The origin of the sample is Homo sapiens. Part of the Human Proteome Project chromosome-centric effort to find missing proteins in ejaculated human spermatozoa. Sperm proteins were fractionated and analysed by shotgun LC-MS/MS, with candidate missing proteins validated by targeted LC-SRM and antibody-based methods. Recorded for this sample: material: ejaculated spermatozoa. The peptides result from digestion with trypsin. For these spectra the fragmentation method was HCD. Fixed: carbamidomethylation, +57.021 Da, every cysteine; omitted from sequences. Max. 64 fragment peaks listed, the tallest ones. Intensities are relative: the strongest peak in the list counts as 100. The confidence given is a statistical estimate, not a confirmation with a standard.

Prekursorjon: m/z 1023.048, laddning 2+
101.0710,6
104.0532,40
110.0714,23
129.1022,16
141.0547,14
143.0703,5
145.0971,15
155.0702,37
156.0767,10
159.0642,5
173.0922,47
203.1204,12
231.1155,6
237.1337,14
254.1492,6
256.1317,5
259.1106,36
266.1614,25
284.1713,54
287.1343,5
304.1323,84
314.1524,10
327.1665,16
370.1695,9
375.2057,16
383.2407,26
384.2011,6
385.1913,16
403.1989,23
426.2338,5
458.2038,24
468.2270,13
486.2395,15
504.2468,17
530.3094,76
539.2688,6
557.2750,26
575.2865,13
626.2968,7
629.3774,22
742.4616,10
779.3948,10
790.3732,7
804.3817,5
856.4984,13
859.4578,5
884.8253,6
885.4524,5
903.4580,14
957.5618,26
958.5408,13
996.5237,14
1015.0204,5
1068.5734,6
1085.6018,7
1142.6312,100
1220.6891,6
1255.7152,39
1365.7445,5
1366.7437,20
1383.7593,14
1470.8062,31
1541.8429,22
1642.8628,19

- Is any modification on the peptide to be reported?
  Modifications to report: none.

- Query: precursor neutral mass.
  The calculation (m/z − 1.00728) × 2 returns 2044.081 Da.

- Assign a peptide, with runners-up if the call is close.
  TAMVTASQLGQTNLVFVHK [high]

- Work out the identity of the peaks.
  [(101.0710, "immonium Q"), (104.0532, "immonium M"), (110.0714, "immonium H"), (129.1022, "y(1)-H2O"), (145.0971, "a(2)"), (173.0922, "b(2)"), (203.1204, "int. MV-CO"), (231.1155, "int. MV"), (237.1337, "int. VH"), (266.1614, "y(2)-H2O"), (284.1713, "y(2)"), (287.1343, "int. ASQ"), (304.1323, "b(3)"), (375.2057, "a(4)"), (383.2407, "y(3)"), (384.2011, "int. FVH"), (385.1913, "b(4)-H2O"), (403.1989, "b(4)"), (486.2395, "b(5)-H2O"), (504.2468, "b(5)"), (530.3094, "y(4)"), (557.2750, "b(6)-H2O"), (575.2865, "b(6)"), (629.3774, "y(5)"), (742.4616, "y(6)"), (790.3732, "b(8)"), (856.4984, "y(7)"), (885.4524, "b(9)-H2O"), (903.4580, "b(9)"), (957.5618, "y(8)"), (1068.5734, "y(9)-NH3"), (1085.6018, "y(9)"), (1142.6312, "y(10)"), (1255.7152, "y(11)"), (1366.7437, "y(12)-NH3"), (1383.7593, "y(12)"), (1470.8062, "y(13)"), (1541.8429, "y(14)")]